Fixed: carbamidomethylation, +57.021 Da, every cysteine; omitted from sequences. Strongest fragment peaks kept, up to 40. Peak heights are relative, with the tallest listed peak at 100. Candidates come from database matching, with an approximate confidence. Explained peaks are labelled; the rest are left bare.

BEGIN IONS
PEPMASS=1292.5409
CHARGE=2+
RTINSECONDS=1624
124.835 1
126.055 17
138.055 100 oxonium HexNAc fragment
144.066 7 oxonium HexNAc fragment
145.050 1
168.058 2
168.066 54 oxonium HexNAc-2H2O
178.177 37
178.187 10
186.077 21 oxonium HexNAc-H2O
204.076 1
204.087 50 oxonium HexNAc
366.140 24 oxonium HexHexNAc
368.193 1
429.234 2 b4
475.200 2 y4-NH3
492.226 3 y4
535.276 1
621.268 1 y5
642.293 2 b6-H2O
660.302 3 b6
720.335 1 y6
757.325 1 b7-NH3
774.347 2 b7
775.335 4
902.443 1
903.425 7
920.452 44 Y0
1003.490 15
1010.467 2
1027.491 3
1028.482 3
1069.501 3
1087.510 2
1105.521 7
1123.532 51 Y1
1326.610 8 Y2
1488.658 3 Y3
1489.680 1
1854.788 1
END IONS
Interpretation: LSVECAN(HexNAc5Hex4)K (90%)
Formula: C101H170N16O59S | Monoisotopic mass: 2583.0515 Da | Mass error: +6.1 ppm | Share of listed intensity explained: 76% | Source protein: Synaptophysin (Syp, Q62277) | Organism: Mus musculus | Order not fixed by the main ion series: L1-S2, C5-A6

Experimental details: Sample details: organism: Mus musculus; material: brain; treatment: fucosidase. Protein digestion was performed with trypsin. Peptides were fragmented with HCD and the spectra were recorded on Orbitrap Fusion Lumos.